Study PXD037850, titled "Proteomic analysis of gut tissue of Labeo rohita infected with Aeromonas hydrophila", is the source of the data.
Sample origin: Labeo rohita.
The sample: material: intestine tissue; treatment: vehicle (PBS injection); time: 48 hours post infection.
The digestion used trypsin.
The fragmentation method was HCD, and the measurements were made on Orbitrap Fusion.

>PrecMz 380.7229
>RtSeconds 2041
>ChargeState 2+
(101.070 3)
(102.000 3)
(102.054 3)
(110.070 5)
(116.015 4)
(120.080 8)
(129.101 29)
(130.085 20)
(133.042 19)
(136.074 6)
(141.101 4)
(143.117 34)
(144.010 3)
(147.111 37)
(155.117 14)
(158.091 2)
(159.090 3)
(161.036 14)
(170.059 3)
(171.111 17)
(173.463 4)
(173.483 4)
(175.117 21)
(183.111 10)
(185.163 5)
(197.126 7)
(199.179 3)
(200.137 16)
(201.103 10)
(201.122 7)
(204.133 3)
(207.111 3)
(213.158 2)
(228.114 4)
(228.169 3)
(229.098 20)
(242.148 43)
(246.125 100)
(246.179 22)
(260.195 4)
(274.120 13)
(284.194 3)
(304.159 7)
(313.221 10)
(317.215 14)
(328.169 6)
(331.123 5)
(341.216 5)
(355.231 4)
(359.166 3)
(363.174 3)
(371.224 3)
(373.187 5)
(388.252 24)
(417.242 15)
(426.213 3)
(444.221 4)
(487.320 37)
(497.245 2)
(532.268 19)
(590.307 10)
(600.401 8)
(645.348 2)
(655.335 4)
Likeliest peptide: C(cam)IVAAVK (prob. 99%)
Modifications: carbamidomethylation on C1; Elemental formula: C33H61N9O9S; Monoisotopic mass: 759.4313 Da; Bond coverage: 6 of 6; Order not fixed by the main ion series: none
Fragment ions: 129.101 (y1-H2O); 130.085 (y1-NH3); 133.042 (a1); 143.117 (int. VA-CO); 147.111 (y1); 171.111 (int. VA); 185.163 (int. IV-CO); 213.158 (int. IV); 228.169 (y2-H2O); 242.148 (int. VAA); 246.125 (a2); 246.179 (y2); 274.120 (b2); 284.194 (int. IVA); 317.215 (y3); 341.216 (int. VAAV); 355.231 (int. IVAA); 371.224 (y4-NH3); 373.187 (b3); 388.252 (y4); 426.213 (b4-H2O); 444.221 (b4); 487.320 (y5); 497.245 (b5-H2O); 600.401 (y6)